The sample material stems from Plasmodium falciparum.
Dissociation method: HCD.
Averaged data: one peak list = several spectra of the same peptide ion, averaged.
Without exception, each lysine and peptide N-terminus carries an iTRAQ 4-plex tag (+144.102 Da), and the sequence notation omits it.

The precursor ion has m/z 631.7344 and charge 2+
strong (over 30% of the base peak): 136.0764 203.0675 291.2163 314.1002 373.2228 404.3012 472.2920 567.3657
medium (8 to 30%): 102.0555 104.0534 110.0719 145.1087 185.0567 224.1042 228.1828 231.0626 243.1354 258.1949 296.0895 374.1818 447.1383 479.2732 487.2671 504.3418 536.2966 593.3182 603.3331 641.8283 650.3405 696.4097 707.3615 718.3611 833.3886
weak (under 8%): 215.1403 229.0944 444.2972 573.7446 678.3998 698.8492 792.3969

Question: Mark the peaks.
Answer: 258.19 (b1); 373.22 (b2); 472.29 (b3); 603.33 (b4); 718.36 (b5); 833.39 (b6); 203.07 (y2-H3PO4); 447.14 (y4-H3PO4); 444.30 (a3); 102.06 (E immonium); 104.05 (M immonium); 145.11 (tag ion)

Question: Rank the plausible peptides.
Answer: LDVMDDES(+79.97)D
Assignment confidence: 99%

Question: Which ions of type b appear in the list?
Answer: b1, b2, b3, b4, b5 and b6.

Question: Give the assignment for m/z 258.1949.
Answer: m/z 258.1949 is identified as b1, representing the first residue (L), charge 1+.